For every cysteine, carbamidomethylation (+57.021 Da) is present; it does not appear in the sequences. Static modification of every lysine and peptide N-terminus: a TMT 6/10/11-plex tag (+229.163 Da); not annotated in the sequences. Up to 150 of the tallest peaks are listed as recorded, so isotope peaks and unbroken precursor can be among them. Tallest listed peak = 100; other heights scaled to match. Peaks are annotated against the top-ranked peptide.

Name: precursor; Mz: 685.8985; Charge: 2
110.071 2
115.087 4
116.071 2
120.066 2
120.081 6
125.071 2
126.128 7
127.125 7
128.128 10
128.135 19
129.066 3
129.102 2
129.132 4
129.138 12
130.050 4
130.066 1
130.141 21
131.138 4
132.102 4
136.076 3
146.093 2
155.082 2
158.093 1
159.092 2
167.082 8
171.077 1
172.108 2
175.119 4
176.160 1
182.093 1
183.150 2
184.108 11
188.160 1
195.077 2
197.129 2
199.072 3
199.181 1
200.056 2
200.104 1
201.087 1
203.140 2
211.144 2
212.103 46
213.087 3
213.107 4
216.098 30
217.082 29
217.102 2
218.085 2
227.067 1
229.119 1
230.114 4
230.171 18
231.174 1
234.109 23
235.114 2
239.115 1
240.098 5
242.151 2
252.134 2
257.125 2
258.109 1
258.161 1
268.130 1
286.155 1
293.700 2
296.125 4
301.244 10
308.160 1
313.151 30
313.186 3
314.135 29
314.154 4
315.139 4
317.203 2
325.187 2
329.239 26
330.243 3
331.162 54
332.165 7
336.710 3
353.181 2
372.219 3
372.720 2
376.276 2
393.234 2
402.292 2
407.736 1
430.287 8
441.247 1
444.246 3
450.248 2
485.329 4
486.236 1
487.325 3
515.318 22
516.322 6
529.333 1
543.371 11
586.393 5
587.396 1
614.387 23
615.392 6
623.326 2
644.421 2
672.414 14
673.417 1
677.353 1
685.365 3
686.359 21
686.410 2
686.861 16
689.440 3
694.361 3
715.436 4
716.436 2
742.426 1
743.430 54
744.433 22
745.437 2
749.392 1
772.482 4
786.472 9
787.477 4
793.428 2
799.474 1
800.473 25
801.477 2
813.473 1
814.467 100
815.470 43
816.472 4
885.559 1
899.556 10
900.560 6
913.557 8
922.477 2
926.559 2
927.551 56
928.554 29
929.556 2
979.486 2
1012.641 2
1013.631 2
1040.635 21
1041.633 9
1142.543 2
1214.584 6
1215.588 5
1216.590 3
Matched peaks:
* 120.07 = y1
* 234.11 = y2
* 331.16 = y3
* 444.25 = y4
* 329.24 = b1
* 515.32 = b2
* 614.39 = b3
* 743.43 = b4
* 814.47 = b5
* 927.55 = b6
* 1040.64 = b7
* 216.10 = y2-H2O
* 217.08 = y2-NH3
* 313.15 = y3-H2O
* 314.14 = y3-NH3
* 301.24 = a1
* 487.33 = a2
* 586.39 = a3
* 715.44 = a4
* 786.47 = a5
* 899.56 = a6
* 1012.64 = a7
* 183.15 = internal LP-CO
* 184.11 = internal PN-CO
* 201.09 = internal EA
* 211.14 = internal LP
* 212.10 = internal PN
* 229.12 = internal VE
* 258.16 = internal WV-CO
* 286.16 = internal WV
* 325.19 = internal LPN
* 486.24 = internal WVEA
* 159.09 = imm(W)
* 230.17 = whole tag
* 126.13 = tag reporter
* 127.13 = tag reporter
* 128.13 = tag reporter
* 128.14 = tag reporter
* 129.13 = tag reporter
* 129.14 = tag reporter
* 130.14 = tag reporter
* 131.14 = tag reporter
* 213.11 = internal PN isotope
* 217.10 = y2-H2O isotope
* 218.09 = y2-NH3 isotope
* 231.17 = whole tag isotope
* 235.11 = y2 isotope
* 314.15 = y3-H2O isotope
* 315.14 = y3-NH3 isotope
* 330.24 = b1 isotope
* 332.17 = y3 isotope
* 516.32 = b2 isotope
* 587.40 = a3 isotope
* 615.39 = b3 isotope
* 716.44 = a4 isotope
* 744.43 = b4 isotope
* 745.44 = b4 2nd isotope
* 787.48 = a5 isotope
* 815.47 = b5 isotope
* 816.47 = b5 2nd isotope
* 900.56 = a6 isotope
* 928.55 = b6 isotope
* 929.56 = b6 2nd isotope
* 1013.63 = a7 isotope
* 1041.63 = b7 isotope
Leading candidate: VWVEALLPNT - 99%
Mods: only the fixed ones; Molecular formula: C62[13C]4H104N13[15N]O17; Calculated mass: 1369.7808 Da; Share of listed intensity explained: 76%; Backbone bonds with an ion: 9 of 9; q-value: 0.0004; Neutral mass: 1369.782 Da
Looks chimeric with: YTEAVEQFR (2+), giving y1 175.12, y3 450.25, b3 623.33, b4 694.36, y6 749.39, b5 793.43, b6 922.48, y8 979.49

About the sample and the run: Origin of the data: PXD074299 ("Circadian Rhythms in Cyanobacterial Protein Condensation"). In terms of species, the sample is from Synechococcus elongatus PCC 7942 = FACHB-805. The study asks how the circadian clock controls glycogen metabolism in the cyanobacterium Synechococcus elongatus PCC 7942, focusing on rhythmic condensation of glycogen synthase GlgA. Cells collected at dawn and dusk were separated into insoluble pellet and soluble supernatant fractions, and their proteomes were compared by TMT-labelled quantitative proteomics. Conditions of this sample: strain: PCC 7942; time: dawn; extract: soluble supernatant fraction. Digested with trypsin. The instrument was Orbitrap Fusion Lumos, and the fragmentation method was HCD.